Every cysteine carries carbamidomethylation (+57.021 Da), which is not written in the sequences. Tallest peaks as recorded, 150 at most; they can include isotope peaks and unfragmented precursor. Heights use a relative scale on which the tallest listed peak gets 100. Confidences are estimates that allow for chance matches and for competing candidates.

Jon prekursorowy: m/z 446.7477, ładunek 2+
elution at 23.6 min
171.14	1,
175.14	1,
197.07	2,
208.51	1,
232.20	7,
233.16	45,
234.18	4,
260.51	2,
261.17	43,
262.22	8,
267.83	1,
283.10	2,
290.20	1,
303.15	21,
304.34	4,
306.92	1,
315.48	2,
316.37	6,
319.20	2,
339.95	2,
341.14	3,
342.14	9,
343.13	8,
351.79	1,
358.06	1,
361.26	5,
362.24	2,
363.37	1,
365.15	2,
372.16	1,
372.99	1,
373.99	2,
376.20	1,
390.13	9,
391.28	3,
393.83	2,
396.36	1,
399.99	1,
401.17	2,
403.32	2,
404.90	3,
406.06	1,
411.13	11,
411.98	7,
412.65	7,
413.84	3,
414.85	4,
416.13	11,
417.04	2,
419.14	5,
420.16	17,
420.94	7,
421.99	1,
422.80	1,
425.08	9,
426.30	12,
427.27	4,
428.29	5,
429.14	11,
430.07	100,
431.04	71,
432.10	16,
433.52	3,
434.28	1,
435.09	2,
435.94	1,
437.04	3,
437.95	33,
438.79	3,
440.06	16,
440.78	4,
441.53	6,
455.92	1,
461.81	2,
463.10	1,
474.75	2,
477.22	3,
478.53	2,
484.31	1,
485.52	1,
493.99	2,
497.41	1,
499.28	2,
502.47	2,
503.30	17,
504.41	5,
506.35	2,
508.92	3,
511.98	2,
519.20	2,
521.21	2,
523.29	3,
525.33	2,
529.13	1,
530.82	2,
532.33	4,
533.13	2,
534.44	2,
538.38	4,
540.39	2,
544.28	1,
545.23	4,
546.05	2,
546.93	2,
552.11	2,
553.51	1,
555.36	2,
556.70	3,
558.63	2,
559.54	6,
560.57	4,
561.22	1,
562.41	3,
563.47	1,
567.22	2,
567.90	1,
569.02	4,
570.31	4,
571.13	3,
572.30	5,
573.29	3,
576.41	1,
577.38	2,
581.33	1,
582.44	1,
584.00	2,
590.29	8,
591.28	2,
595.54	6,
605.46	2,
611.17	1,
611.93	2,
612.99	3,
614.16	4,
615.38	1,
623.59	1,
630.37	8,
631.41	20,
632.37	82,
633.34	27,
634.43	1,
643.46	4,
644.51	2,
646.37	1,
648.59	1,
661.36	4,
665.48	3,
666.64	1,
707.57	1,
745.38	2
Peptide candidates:
* FIESLAGR (prob. 99%)
PTMs: none
Cleavages seen: 5 of 7
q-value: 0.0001
Precursor neutral mass: 891.481 Da
Order taken from the database: F1-I2, G7-R8
Peak identities: 232.20 (y_2+) | 303.15 (y_3+) | 416.13 (y_4+) | 503.30 (y_5+) | 632.37 (y_6+) | 261.17 (b_2+) | 390.13 (b_3+) | 477.22 (b_4+) | 590.29 (b_5+) | 661.36 (b_6+) | 572.30 (b_5-H2O+) | 233.16 (a_2+) | 437.95 (precursor-H2O++) | 391.28 (b_3+ 13C) | 417.04 (y_4+ 13C) | 504.41 (y_5+ 13C) | 573.29 (b_5-H2O+ 13C) | 591.28 (b_5+ 13C) | 633.34 (y_6+ 13C)

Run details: Material from Eubacterium limosum was analysed. Recorded for this sample: strain: ATCC 8486; material: cells; medium: defined medium with 50 mM proline betaine; treatment: growth substrate proline betaine. Proteins were subjected to digestion with trypsin. MS used: Orbitrap Fusion. Fragment tolerance: 0.5 m/z.